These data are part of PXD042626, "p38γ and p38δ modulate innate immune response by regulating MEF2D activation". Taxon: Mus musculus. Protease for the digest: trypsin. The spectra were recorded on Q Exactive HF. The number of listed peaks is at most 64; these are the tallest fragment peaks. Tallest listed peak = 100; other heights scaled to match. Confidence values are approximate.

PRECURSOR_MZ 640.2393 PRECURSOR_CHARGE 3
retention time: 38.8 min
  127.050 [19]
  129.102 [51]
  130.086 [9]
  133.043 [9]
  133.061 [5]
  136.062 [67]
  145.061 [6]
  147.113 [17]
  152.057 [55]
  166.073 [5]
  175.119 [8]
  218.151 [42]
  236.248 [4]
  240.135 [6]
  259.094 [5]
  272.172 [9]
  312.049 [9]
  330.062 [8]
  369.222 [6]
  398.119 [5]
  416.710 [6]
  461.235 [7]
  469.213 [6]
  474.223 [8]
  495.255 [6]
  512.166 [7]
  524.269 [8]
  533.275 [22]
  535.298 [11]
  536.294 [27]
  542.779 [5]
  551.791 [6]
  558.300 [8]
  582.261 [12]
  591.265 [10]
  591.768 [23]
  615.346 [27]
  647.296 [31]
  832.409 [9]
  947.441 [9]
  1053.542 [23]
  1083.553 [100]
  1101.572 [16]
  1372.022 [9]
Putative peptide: GDC(+57.02)S(+79.97)DEEVDGKADGADAK
Probability: 0.90
Alternatives: none found
Mods: carbamidomethylation on C3 and phosphorylation on S4
Calculated monoisotopic mass: 1917.6935 Da
Matched intensity: 27%
Backbone bonds with an ion: 6 of 17
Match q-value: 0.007
Protein's organism: Mus musculus
Neutral mass: 1917.696 Da
Cleavage: one end was not made by the enzyme
Assignments: 147.113 (y(1)), 218.151 (y(2)), 461.235 (y(5)), 647.296 (y(7)), 832.409 (y(9)), 416.710 (y(9)²⁺), 947.441 (y(10)), 474.223 (y(10)²⁺), 129.102 (y(1)-H2O), 130.086 (y(1)-NH3), 145.061 (a(2)), 133.043 (Imm-C(cam))